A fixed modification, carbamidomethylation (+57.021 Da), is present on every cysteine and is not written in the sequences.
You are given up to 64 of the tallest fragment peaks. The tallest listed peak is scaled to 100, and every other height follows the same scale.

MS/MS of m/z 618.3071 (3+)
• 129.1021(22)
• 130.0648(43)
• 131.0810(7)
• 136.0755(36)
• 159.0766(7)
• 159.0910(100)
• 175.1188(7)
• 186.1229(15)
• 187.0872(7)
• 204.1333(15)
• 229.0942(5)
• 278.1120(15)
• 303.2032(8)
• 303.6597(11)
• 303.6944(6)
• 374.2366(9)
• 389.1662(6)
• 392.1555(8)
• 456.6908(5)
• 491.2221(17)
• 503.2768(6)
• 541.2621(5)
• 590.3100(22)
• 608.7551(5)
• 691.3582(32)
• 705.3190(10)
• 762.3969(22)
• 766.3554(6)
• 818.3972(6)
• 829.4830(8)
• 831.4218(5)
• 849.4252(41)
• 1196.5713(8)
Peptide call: YNNVVDIWSATSEAVGK (0.99)
Mods: none
Chemical formula: C82H125N21O28
Mass error: -0.4 ppm
Cleavages seen: 13 of 16
Observed mass: 1851.899 Da
Order not fixed by the main ion series: Y1-N2, V5-D6, G16-K17
Ions assigned:
  204.1333 y2
  303.2032 y3
  374.2366 y4
  503.2768 y5
  590.3100 y6
  691.3582 y7
  762.3969 y8
  849.4252 y9
  278.1120 b2
  392.1555 b3
  491.2221 b4
  705.3190 b6
  818.3972 b7
  129.1021 y1-H2O
  186.1229 y2-H2O
  831.4218 y9-H2O
  131.0810 SA-CO internal
  159.0766 SA internal
  389.1662 ATSE internal
  136.0755 immonium Y
  159.0910 immonium W

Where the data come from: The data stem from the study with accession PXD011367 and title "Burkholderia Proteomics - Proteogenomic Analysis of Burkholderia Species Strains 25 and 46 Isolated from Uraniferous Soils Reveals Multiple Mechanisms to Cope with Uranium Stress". Sampled organism(s): Burkholderia sp. H5.7(2011). The sample: strain: SRS-46; genome: SAMN08567954; material: cells; treatment: uranyl nitrate; dose: 1000 µM uranium; time: 1 day; medium: 4 M medium with 0.04% yeast extract. Protein digestion was performed with trypsin. The instrument used was Q Exactive.